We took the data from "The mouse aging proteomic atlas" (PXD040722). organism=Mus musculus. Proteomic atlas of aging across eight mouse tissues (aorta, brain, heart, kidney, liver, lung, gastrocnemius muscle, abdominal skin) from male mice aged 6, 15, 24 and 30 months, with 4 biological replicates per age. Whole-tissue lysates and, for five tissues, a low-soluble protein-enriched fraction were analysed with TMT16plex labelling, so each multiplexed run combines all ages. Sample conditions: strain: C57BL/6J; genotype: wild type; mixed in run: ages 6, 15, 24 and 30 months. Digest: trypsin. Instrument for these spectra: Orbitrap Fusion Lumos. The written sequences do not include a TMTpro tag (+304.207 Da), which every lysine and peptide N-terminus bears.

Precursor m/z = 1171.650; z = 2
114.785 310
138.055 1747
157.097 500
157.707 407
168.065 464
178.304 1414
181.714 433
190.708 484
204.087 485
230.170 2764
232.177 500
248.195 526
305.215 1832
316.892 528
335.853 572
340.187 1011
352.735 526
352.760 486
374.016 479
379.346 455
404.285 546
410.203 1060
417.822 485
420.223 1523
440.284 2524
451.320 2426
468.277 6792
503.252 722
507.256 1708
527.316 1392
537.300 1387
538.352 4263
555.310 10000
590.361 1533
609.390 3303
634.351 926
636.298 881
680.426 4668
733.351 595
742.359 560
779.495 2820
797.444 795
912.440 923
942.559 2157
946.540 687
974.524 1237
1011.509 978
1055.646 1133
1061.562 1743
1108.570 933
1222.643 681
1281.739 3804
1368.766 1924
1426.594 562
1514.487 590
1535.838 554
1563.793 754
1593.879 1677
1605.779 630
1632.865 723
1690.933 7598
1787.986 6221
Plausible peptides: {"YSPPPQSPELYVAASK": "99%"}
Modifications: only the fixed ones | Molecular formula: C96[13C]14H170N20[15N]4O31 | Calculated mass: 2341.2815 Da | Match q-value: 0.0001 | Protein: N-alpha-acetyltransferase 35, NatC auxiliary subunit (Naa35, Q6PHQ8) | Residues: 646-661 | Taxon: Mus musculus | Observed mass: 2341.285 Da | Order not shown by the fragments: P5-Q6, P8-E9
Labelled peaks: 555.310 is b2+, 1690.933 is y13+, 468.277 is b1+, 1787.986 is y14+, 680.426 is y4+, 538.352 is y2+, 1281.739 is y9+, 609.390 is y3+, 779.495 is y5+, 440.284 is a1+, 451.320 is y1+, 942.559 is y6+, 1368.766 is y10+, 305.215 is intact tag, 1061.562 is b7+, 507.256 is int. PPPQS, 1593.879 is y12+, 420.223 is int. PPPQ, 527.316 is a2+, 537.300 is b2-H2O+, 974.524 is b6+, 1055.646 is y7+, 410.203 is int. PPQS, 340.187 is int. PEL, 634.351 is b3-H2O+, 636.298 is int. PPQSPE, 797.444 is y12++, 1563.793 is b11+, 503.252 is int. PELY